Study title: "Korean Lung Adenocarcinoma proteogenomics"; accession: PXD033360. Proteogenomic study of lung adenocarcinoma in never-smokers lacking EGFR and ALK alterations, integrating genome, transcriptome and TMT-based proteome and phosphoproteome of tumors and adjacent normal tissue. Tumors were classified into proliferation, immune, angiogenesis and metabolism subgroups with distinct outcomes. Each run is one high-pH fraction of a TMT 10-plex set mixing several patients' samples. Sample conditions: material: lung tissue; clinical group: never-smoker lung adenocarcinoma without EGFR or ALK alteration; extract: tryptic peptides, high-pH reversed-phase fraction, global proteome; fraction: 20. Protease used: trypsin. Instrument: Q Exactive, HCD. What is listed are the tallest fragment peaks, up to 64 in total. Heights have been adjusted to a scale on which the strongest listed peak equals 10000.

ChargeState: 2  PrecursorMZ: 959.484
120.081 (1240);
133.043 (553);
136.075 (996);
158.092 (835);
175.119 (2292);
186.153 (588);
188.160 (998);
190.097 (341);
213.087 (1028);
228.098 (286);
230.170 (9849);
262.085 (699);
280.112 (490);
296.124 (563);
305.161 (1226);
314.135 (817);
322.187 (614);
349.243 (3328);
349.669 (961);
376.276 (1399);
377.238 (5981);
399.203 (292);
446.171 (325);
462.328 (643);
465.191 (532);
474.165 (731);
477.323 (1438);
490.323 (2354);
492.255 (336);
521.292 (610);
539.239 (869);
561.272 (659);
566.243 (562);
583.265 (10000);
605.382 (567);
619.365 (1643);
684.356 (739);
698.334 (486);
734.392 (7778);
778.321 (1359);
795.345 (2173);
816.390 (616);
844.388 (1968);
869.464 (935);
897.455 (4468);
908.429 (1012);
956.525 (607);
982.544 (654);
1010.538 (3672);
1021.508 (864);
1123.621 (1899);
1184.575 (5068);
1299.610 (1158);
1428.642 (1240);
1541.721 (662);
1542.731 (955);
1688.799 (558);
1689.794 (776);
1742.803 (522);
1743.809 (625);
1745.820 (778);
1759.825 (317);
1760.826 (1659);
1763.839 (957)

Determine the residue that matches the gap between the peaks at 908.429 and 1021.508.
The interval measures 113.079 and matches leucine or isoleucine (L/I), residue mass 113.084.

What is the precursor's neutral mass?
1916.953 Da, where the mass equals 2 times (m/z − 1.00728).

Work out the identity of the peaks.
y1 = 175.12; y2 = 322.19; y4 = 583.27; y6 = 795.35; y7 = 908.43; y8 = 1021.51; y9 = 1184.58; y10 = 1299.61; y11 = 1428.64; y12 = 1541.72; b1 = 377.24; b2 = 490.32; b3 = 619.37; b4 = 734.39; b5 = 897.46; b6 = 1010.54; b7 = 1123.62; y1-NH3 = 158.09; y2-NH3 = 305.16; y3-NH3 = 465.19; y4-NH3 = 566.24; y6-NH3 = 778.32; a1 = 349.24; a2 = 462.33; a5 = 869.46; a6 = 982.54; internal PD = 213.09; internal TC[Carbamidomethyl] = 262.09; internal PDT-H2O = 296.12; internal PDT = 314.14; internal PDTC[Carbamidomethyl] = 474.17; Imm-F = 120.08; Imm-C(cam) = 133.04; Imm-Y = 136.08; tag ion = 230.17; y12 M+1 = 1542.73

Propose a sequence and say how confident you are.
[TMT6plex]-FIEDYLLPDTC[Carbamidomethyl]FR
Confidence: high
Competing matches: none close